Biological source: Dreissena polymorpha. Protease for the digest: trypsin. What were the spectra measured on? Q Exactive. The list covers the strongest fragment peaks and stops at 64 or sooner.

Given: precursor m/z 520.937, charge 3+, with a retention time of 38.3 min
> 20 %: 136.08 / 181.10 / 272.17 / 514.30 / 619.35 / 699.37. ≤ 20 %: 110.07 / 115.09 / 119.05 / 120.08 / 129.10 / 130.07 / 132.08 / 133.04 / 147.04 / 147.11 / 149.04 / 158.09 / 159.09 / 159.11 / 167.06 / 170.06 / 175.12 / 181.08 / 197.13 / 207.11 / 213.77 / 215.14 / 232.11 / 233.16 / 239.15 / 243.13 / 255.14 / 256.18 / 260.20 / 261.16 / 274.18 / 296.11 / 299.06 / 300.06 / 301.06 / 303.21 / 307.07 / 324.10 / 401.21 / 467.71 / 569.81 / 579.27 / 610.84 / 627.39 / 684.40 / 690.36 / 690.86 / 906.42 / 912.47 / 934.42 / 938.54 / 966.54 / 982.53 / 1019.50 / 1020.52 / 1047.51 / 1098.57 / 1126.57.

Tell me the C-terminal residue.
It is arginine (R).

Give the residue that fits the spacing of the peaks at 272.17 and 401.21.
The residue mass of glutamate (E) is 129.04, which matches the gap of 129.04.

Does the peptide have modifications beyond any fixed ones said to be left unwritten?
Yes, record carbamidomethylation on C2.

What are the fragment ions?
133.04 → immonium C(cam)
136.08 → immonium Y
158.09 → y_1-NH3
175.12 → y_1
215.14 → internal IE-CO
243.13 → internal IE
255.14 → y_2-NH3
256.18 → internal VR
272.17 → y_2
296.11 → a_2
324.10 → b_2
401.21 → y_3
467.71 → b_8++
514.30 → y_4
569.81 → y_10++
579.27 → b_4
610.84 → y_11-NH3++
619.35 → y_11++
627.39 → y_5
684.40 → y_6
690.36 → y_12-H2O++
690.86 → y_12-NH3++
699.37 → y_12++
906.42 → a_8
934.42 → b_8
982.53 → y_9
1047.51 → b_9

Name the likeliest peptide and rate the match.
YC(cam)VRPNSGIIEPR
Confidence: confident, 99%
Other candidates: nothing close

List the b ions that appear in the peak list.
b2, b4, b8 and b9.

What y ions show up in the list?
y1, y2, y3, y4, y5, y6, y9, y10, y11 and y12.

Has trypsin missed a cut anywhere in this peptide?
There are none.